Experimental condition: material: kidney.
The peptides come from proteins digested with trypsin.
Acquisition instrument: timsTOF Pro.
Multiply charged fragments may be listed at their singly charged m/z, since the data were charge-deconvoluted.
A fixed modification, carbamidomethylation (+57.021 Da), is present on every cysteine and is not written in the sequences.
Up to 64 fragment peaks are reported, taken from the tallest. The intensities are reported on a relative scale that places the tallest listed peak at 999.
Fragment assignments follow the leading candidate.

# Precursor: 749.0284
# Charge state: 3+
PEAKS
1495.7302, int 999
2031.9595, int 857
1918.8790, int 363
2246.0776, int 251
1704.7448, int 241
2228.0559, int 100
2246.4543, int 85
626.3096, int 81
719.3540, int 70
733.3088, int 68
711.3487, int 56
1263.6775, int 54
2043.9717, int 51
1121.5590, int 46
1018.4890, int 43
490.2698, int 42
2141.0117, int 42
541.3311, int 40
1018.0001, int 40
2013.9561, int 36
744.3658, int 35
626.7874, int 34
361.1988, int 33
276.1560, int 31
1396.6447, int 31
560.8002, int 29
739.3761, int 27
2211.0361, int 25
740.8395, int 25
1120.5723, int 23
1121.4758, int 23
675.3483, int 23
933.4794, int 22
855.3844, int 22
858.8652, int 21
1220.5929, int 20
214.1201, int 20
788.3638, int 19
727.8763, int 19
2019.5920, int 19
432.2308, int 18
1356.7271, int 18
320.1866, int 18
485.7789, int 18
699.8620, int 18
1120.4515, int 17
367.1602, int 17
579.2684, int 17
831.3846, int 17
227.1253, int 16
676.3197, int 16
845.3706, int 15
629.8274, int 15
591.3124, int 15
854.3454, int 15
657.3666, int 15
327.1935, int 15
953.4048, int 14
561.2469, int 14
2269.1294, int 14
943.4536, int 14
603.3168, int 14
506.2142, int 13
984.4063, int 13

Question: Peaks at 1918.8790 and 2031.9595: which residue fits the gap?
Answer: Spacing 113.0805 -> leucine or isoleucine (L/I), residue mass 113.0841.

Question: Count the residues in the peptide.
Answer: Residue count: 17.

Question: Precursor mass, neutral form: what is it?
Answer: The neutral mass is 2244.063 Da, from (m/z − 1.00728) × 3.

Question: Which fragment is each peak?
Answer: 1495.73 -> b(12)-NH3, 2031.96 -> y(15), 1918.88 -> y(14), 1704.74 -> y(13), 733.31 -> y(5), 541.33 -> b(4), 2013.96 -> y(15)-H2O, 361.20 -> y(2), 675.35 -> b(11)^2, 214.12 -> b(2), 788.36 -> y(12)^2, 1120.45 -> y(8), 367.16 -> y(5)^2

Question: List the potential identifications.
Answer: NVLK[+86.0368]EENIVHSYPCDWR
Estimated probability: 90%

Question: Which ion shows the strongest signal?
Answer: Ion b(12)-NH3 is the peak at m/z 1495.7302: the first 12 residues (NVLKEENIVHSY), charge 1+ after loss of ammonia.

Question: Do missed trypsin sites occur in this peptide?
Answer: There are none.

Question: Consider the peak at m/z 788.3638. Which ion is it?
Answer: That peak, m/z 788.3638, is y(12)^2: the last 12 residues (ENIVHSYPCDWR), charge 2+.